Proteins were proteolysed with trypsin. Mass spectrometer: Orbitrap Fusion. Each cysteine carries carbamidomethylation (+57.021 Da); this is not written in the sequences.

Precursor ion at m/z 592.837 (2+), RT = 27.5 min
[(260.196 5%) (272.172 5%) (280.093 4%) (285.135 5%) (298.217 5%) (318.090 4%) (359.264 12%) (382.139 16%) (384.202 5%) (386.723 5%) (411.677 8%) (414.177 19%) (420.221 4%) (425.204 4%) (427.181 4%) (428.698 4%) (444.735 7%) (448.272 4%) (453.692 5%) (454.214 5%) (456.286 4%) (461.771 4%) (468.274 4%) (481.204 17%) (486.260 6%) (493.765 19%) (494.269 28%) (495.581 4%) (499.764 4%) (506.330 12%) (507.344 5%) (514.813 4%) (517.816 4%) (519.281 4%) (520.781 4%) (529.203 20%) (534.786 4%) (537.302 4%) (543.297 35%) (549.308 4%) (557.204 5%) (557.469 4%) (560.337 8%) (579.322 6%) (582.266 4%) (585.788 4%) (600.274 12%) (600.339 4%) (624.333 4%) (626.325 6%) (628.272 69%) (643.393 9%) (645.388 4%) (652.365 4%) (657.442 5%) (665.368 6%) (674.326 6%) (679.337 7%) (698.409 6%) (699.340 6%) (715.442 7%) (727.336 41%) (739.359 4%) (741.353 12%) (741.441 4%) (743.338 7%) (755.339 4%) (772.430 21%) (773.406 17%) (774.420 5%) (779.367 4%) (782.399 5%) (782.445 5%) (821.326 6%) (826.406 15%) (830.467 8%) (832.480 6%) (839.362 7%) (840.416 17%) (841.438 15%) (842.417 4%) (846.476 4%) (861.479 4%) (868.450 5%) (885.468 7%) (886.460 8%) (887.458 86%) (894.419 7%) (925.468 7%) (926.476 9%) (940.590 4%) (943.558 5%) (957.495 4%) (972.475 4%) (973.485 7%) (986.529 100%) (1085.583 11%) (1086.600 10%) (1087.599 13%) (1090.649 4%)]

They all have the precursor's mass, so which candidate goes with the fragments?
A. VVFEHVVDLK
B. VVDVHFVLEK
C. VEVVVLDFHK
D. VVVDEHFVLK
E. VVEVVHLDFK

VVVDEHFVLK, labeled D. Matched b and y ion counts: 6 for A, 6 for B, 2 for C, 15 for D and 4 for E.

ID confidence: 99%
Matched peaks: {"y2+": 260.196, "b3+": 298.217, "y3+": 359.264, "int. HFV": 384.202, "y6++": 386.723, "int. EHF": 414.177, "int. VDEH": 481.204, "y8++": 493.765, "y4+": 506.330, "int. DEHF": 529.203, "y9-NH3++": 534.786, "y9++": 543.297, "y5+": 643.393, "b6+": 679.337, "y6+": 772.430, "b7+": 826.406, "y7+": 887.458, "b8+": 925.468, "y8+": 986.529, "y9+": 1085.583}